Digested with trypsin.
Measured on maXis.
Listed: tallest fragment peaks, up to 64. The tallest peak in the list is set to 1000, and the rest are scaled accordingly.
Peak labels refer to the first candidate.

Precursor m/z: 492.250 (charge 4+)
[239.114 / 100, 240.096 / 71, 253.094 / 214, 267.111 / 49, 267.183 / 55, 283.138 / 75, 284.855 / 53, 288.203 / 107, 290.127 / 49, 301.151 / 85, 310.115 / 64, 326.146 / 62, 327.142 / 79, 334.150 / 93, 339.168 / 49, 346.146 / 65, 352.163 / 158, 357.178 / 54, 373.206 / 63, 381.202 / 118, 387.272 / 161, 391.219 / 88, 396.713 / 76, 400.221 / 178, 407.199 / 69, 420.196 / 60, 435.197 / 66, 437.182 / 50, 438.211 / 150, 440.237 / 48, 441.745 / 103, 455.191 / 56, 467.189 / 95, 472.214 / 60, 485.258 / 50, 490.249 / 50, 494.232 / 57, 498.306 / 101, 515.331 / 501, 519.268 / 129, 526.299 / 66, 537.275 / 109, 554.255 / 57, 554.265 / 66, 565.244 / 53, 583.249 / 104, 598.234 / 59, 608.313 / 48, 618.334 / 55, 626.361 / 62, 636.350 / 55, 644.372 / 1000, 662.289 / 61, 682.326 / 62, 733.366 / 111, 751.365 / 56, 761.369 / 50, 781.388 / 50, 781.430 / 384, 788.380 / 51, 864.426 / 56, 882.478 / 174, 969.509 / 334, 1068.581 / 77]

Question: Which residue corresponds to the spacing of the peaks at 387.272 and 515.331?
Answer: For a gap of 128.059, the match is glutamine (Q), with residue mass 128.059.

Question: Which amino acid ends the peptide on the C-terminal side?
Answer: It is arginine (R).

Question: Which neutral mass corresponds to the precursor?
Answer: That works out to 1964.971 Da: (m/z − 1.00728) × 4.

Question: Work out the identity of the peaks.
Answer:
m/z 644.372: y5
m/z 515.331: y4
m/z 781.430: y6
m/z 969.509: y8
m/z 253.094: int HD
m/z 400.221: int DGKV
m/z 882.478: y7
m/z 387.272: y3
m/z 352.163: int DVH
m/z 438.211: int HDGK
m/z 288.203: y2
m/z 441.745: y7^2
m/z 498.306: y4-NH3
m/z 239.114: int TH
m/z 467.189: int DVHD
m/z 391.219: y6^2
m/z 301.151: int DGK
m/z 1068.581: y9
m/z 435.197: b4-CH4SO
m/z 310.115: int HDG
m/z 626.361: y5-H2O
m/z 326.146: int STH
m/z 494.232: int HEQV
m/z 455.191: int STHE
m/z 357.178: int EQV
m/z 485.258: y8^2
m/z 339.168: int EQV-H2O

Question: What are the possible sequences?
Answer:
#1 M[Oxidation]DVHDGKVVSTHEQVLR | 98%

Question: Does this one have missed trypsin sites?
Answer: Yes: after K7 (1 in all).